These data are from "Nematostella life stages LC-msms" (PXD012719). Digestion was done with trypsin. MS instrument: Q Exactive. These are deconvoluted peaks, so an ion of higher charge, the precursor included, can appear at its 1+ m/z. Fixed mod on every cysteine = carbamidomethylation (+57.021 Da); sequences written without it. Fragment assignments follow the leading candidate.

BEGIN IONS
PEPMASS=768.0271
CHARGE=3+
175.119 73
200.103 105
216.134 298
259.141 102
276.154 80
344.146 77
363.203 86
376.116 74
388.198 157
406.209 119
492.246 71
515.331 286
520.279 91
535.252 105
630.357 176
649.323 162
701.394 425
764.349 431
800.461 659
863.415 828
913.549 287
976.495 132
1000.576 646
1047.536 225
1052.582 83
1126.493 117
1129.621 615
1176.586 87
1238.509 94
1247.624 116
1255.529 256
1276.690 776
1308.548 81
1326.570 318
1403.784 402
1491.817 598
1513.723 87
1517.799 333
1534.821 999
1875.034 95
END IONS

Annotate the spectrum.
y(2): 276.154
int(VDE): 344.146
int(DEM): 376.116
y(4): 520.279
y(5): 649.323
y(6): 764.349
y(7): 863.415
y(8): 976.495
y(9): 1047.536
b(11): 1126.493
y(10): 1176.586
b(12)-NH3: 1238.509
y(11): 1247.624
b(12): 1255.529
b(13)-H2O: 1308.548
b(13): 1326.570
y(13): 1513.723

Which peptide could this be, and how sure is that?
AGGNNFLDHEAEAIVDEMLEK, very strong

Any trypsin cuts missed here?
No missed sites.

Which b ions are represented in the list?
b11, b12 and b13.